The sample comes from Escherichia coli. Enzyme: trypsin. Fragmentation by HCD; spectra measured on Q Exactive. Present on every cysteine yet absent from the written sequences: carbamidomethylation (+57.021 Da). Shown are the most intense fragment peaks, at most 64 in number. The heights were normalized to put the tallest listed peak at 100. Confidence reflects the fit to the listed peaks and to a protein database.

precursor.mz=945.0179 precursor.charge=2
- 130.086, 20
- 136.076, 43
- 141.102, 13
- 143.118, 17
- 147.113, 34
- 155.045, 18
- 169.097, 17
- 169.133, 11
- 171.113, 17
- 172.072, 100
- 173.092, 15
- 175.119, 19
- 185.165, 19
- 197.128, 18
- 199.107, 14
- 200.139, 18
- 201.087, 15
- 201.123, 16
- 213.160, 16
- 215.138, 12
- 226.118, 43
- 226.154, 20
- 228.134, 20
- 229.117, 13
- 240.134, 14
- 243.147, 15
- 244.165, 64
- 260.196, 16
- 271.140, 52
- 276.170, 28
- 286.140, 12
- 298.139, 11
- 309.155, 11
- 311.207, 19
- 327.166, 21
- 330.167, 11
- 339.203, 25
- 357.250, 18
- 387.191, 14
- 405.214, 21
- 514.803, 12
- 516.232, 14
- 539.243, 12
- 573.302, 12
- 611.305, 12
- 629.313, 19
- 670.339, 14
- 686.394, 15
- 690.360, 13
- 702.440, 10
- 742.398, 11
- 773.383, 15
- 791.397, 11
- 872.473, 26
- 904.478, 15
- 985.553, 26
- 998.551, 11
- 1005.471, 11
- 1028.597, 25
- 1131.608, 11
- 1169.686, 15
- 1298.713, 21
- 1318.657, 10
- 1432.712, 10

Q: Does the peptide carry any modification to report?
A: Nope.

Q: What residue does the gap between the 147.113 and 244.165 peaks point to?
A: The gap amounts to 97.052; the matching residue is proline (P) at residue mass 97.053.

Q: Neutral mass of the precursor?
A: A neutral mass of 1888.021 Da follows from (m/z − 1.00728) × 2.

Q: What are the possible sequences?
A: FKESVEAILGETLDLPK 99%

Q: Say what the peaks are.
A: y1+ (147.113), y2+ (244.165), y3+ (357.250), y8+ (872.473), y9+ (985.553), y11+ (1169.686), y12+ (1298.713), b2+ (276.170), b3+ (405.214), b7+ (791.397), b8+ (904.478), y1-NH3+ (130.086), y2-H2O+ (226.154), b5-H2O+ (573.302), b7-H2O+ (773.383), internal TLD (330.167)

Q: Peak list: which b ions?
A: b2, b3, b7 and b8.

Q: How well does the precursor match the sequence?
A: By calculation the m/z is 945.0169, which means an error of +1.0 ppm.